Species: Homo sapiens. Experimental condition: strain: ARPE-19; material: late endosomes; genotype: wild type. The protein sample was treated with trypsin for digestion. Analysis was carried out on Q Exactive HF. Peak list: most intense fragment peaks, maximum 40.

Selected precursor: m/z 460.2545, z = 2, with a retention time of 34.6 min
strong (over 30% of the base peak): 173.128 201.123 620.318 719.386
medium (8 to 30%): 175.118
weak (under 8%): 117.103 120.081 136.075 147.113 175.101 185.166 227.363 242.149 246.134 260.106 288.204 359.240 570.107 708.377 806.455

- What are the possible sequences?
  SLVC[Carbamidomethyl]TALR
Assignment confidence: 0.99

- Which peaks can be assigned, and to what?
  a2	173.128
y5	620.318
y6	719.386
b2	201.123
y1	175.118
y2	288.204
int. VC[Carbamidomethyl]	260.106
y3	359.240

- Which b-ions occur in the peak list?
  b2.

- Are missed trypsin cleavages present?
  No.

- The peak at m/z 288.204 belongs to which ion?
  At m/z 288.204 the ion is y2, which denotes the last 2 residues (LR), charge 1+.